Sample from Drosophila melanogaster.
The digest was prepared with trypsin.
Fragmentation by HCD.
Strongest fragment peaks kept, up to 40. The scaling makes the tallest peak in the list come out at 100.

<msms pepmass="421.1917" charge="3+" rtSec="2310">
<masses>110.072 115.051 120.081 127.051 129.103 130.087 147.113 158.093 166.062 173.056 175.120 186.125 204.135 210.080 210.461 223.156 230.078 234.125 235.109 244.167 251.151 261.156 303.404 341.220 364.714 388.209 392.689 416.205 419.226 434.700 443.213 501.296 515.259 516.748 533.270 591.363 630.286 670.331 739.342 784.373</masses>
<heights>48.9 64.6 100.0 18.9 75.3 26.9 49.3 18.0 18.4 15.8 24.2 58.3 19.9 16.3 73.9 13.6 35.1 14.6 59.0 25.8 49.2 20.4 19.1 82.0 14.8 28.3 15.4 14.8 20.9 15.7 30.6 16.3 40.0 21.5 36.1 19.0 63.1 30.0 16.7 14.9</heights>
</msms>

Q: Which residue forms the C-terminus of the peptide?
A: Lysine (K)

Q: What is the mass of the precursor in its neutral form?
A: 1260.553 Da; that is (m/z − 1.00728) times 3.

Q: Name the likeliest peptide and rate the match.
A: GGDFTNHNGTGGK, probability 0.99

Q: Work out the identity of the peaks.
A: 110.072 [H immonium]; 115.051 [b_2]; 120.081 [F immonium]; 129.103 [y_1-H2O]; 130.087 [y_1-NH3]; 147.113 [y_1]; 173.056 [internal GD]; 186.125 [y_2-H2O]; 204.135 [y_2]; 230.078 [b_3]; 261.156 [y_3]; 392.689 [y_8++]; 419.226 [y_5]; 434.700 [y_9-NH3++]; 443.213 [y_9++]; 515.259 [y_6-H2O]; 516.748 [y_10++]; 533.270 [y_6]; 670.331 [y_7]; 784.373 [y_8]

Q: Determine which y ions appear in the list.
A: y1, y2, y3, y5, y6, y7, y8, y9 and y10.

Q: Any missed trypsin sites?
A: The peptide contains none.